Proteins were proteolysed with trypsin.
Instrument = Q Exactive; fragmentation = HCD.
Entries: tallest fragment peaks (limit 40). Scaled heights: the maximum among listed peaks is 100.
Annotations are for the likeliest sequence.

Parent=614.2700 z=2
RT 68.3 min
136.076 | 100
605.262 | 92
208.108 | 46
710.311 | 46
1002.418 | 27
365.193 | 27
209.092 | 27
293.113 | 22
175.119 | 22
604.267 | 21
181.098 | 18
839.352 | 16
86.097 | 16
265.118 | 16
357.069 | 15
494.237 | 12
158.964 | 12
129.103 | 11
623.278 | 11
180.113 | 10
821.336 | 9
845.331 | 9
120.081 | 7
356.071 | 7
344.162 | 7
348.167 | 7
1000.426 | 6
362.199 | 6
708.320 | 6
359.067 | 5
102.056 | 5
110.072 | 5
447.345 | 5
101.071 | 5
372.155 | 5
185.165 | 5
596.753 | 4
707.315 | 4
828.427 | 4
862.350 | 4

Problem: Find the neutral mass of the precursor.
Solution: With 1.00728 as the proton mass, (m/z − 1.00728) × 2 = 1226.525 Da.

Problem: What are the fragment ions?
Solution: 136.076: imm. Y, 605.262: b5, 208.108: b2-H2O, 710.311: y5, 1002.418: y7, 365.193: y2, 209.092: b2-NH3, 293.113: int(YE), 175.119: y1, 839.352: y6, 265.118: int(YE-CO), 494.237: y3, 623.278: y4, 821.336: y6-H2O, 845.331: b7-H2O, 348.167: y2-NH3, 102.056: imm. E, 101.071: a1, 372.155: b3-NH3

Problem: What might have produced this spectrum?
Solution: QPYESEEW(+3.99)R
Match confidence: probable

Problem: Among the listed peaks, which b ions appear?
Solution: b5.

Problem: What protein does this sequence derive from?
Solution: 12S seed storage protein CRC (CRC, Q96318), residues 317 to 325 (not unique: other genes encoding it, 1).